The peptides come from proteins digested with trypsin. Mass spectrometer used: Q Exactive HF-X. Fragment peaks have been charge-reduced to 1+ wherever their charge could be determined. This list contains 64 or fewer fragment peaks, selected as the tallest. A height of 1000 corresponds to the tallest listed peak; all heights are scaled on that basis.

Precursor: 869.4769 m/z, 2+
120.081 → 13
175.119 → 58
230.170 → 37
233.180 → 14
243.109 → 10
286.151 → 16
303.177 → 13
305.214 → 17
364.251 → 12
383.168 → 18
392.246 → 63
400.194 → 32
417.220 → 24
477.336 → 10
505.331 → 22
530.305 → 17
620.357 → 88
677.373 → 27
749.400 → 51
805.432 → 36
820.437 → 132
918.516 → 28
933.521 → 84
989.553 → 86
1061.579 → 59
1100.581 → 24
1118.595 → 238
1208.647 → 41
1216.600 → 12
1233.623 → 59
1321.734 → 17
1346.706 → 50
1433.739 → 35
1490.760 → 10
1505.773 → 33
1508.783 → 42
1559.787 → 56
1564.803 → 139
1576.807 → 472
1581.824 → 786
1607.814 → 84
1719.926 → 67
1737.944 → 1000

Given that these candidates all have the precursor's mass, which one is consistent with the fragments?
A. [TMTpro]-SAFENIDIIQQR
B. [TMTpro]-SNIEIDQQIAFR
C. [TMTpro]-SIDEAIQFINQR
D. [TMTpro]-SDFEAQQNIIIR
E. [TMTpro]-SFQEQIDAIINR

C, i.e. [TMTpro]-SIDEAIQFINQR. Matching the b and y ions to the spectrum gives 4 for A, 3 for B, 20 for C, 3 for D and 3 for E.

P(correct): 0.99
Labelled peaks: 175.119 (y1), 303.177 (y2), 417.220 (y3), 530.305 (y4), 677.373 (y5), 805.432 (y6), 918.516 (y7), 989.553 (y8), 1118.595 (y9), 1233.623 (y10), 1346.706 (y11), 392.246 (b1), 505.331 (b2), 620.357 (b3), 749.400 (b4), 820.437 (b5), 933.521 (b6), 1061.579 (b7), 1208.647 (b8), 1321.734 (b9), 286.151 (y2-NH3), 400.194 (y3-NH3), 1100.581 (y9-H2O), 1216.600 (y10-NH3), 364.251 (a1), 477.336 (a2), 1737.944 (p), 120.081 (immonium F), 305.214 (whole tag)